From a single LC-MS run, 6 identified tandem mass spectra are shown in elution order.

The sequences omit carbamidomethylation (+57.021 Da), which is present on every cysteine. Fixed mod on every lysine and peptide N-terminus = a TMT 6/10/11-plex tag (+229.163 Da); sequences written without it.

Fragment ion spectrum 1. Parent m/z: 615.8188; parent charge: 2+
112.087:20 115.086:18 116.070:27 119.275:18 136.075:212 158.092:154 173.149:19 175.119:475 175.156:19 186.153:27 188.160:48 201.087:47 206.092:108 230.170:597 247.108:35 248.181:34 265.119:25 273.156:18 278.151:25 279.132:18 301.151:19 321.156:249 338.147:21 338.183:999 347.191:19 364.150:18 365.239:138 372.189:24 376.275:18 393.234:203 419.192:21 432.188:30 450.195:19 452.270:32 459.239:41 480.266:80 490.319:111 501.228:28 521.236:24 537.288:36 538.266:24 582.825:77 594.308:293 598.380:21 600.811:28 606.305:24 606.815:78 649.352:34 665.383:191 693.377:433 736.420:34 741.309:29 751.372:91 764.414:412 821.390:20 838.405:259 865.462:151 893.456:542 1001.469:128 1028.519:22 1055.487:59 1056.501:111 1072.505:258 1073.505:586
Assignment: YSGGVAEYR
P(correct): 99%
Fragment ions: immonium R-NH3 (112.087), immonium Y (136.075), y1-NH3 (158.092), y1 (175.119), internal-AE (201.087), cleaved tag (230.170), internal-SGGV (301.151), y2-NH3 (321.156), y2 (338.183), internal-AEY (364.150), a1 (365.239), b1 (393.234), y3-NH3 (450.195), a2 (452.270), b2 (480.266), y4-NH3 (521.236), b3 (537.288), y4 (538.266), b4 (594.308), precursor-H2O^2 (606.815), a5 (665.383), b5 (693.377), a6 (736.420), y7 (751.372), b6 (764.414), y8 (838.405), a7 (865.462), b7 (893.456)

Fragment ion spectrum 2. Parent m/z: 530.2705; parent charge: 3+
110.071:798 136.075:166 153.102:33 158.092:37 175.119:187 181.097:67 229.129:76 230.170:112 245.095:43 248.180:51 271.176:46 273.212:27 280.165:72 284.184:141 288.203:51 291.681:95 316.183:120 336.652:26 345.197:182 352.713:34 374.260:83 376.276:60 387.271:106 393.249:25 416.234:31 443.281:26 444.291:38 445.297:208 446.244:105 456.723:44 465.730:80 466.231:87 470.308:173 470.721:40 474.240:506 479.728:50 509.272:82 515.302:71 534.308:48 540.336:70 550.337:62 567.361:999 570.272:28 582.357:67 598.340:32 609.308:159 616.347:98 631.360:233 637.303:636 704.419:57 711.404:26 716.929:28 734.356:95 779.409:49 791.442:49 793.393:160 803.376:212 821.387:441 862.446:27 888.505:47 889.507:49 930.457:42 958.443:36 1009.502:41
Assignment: DEYPSHPM[Oxidation]VLR
P(correct): 99%
Fragment ions: immonium H (110.071), immonium Y (136.075), y1-NH3 (158.092), y1 (175.119), cleaved tag (230.170), internal-PM[Oxidation] (245.095), y2-NH3 (271.176), y5-CH4SO^2 (284.184), y2 (288.203), y5^2 (316.183), b1 (345.197), y3 (387.271), a2 (446.244), y4-CH4SO (470.308), b6-H2O^2 (470.721), b2 (474.240), b6^2 (479.728), y4 (534.308), y5-CH4SO (567.361), a3 (609.308), y5 (631.360), b3 (637.303), y6-CH4SO (704.419), b4 (734.356), a5 (793.393), b5-H2O (803.376), b5 (821.387), y8-CH4SO (888.505), y8-CH4SO M+1 (889.507), a6 (930.457), b6 (958.443)

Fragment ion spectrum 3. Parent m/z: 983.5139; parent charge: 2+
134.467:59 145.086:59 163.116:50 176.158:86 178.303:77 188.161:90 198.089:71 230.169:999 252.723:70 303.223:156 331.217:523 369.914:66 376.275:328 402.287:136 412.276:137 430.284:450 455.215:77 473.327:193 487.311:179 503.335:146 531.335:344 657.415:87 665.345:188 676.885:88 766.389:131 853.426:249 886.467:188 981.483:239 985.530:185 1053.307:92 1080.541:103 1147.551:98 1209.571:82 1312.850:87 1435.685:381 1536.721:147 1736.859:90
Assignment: TVTPEEVQSTCEK
P(correct): 99%
Fragment ions: cleaved tag (230.169), a1 (303.223), b1 (331.217), y1 (376.275), a2 (402.287), b2-H2O (412.276), b2 (430.284), internal-PEEV (455.215), y2-H2O (487.311), a3 (503.335), b3 (531.335), y3 (665.345), y4 (766.389), y5 (853.426), b6 (886.467), y6 (981.483), b7 (985.530), y7 (1080.541), y8 (1209.571), y10 (1435.685), y11 (1536.721)

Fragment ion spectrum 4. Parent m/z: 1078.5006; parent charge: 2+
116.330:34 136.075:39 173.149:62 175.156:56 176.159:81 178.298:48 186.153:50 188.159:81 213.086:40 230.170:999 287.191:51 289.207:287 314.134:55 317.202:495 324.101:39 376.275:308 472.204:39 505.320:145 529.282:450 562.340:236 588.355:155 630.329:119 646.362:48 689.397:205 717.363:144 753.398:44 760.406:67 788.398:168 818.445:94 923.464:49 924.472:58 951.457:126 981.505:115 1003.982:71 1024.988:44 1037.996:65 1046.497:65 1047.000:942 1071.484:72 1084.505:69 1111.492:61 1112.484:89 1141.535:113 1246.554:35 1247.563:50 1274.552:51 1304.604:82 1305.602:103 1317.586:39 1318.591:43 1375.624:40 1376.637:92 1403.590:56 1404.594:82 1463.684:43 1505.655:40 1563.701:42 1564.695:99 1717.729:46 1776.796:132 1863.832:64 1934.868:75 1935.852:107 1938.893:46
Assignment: SPDTSAYCYETM[Oxidation]EK
P(correct): 99%
Fragment ions: immonium Y (136.075), cleaved tag (230.170), a1 (289.207), internal-PDT (314.134), b1 (317.202), y1 (376.275), internal-PDTSA (472.204), y2 (505.320), b3 (529.282), y3-CH4SO (588.355), b4 (630.329), b5 (717.363), y4 (753.398), a6 (760.406), b6 (788.398), y5-CH4SO (818.445), a7 (923.464), b7 (951.457), y6-CH4SO (981.505), precursor-CH4SO^2 (1046.497), b8 (1111.492), y7-CH4SO (1141.535), a9 (1246.554), a9 M+1 (1247.563), b9 (1274.552), y8-CH4SO (1304.604), y8-CH4SO M+1 (1305.602), b10 (1403.590), b10 M+1 (1404.594)

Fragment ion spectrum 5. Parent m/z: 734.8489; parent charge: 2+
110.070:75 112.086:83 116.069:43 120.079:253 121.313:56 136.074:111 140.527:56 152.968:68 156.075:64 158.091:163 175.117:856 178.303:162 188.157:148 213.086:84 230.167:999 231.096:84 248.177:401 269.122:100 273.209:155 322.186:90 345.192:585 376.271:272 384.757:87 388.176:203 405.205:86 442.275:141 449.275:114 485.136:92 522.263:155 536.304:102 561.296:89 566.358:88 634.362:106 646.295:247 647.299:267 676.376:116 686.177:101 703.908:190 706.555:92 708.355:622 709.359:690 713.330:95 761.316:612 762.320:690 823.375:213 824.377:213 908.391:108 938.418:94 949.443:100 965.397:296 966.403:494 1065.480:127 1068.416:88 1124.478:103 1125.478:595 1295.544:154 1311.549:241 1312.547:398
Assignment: DWDDFGVTER
P(correct): 99%
Fragment ions: immonium R-NH3 (112.086), immonium F (120.079), y1-NH3 (158.091), y1 (175.117), cleaved tag (230.167), b1 (345.192), y3-NH3 (388.176), y3 (405.205), y5 (561.296), b3 (646.295), y6 (708.355), b4 (761.316), y7 (823.375), y7 M+1 (824.377), b5 (908.391), y8 (938.418), b6 (965.397), y9 (1124.478)

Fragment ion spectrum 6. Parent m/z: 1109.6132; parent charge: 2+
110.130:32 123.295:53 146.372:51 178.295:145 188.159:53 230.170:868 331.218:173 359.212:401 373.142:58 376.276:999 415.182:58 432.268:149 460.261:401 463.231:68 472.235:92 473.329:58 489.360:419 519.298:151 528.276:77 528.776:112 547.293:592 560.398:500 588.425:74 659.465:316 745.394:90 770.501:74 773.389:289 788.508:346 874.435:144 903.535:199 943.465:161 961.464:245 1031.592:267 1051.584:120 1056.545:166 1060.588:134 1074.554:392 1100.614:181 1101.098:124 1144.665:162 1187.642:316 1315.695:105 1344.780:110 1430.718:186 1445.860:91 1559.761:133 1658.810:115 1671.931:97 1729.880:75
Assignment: ETSPETSLIQDEVALK
P(correct): 99%
Fragment ions: cleaved tag (230.170), a1 (331.218), b1 (359.212), y1 (376.276), internal-TSPE (415.182), a2 (432.268), b2 (460.261), y2 (489.360), a3 (519.298), b3 (547.293), y3 (560.398), y4 (659.465), a5 (745.394), y5-H2O (770.501), b5 (773.389), y5 (788.508), b6 (874.435), y6 (903.535), b7-H2O (943.465), b7 (961.464), y7 (1031.592), b8-H2O (1056.545), b8 (1074.554), precursor-H2O^2 (1100.614), precursor-NH3^2 (1101.098), y8 (1144.665), b9 (1187.642), b10 (1315.695), y10 (1344.780), b11 (1430.718), b12 (1559.761), y13 (1671.931), b14 (1729.880)

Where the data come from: The study covers Homo sapiens and Mus musculus. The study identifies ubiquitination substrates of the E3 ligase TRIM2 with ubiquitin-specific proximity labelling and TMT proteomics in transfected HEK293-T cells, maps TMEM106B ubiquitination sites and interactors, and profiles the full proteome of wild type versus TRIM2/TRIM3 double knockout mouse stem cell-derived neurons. Sample conditions: method: TMT isobaric labelling, high pH reversed-phase fractionation, nanoLC-MS/MS DDA; fraction: fraction 7. The digestion used trypsin. Dissociation method: HCD.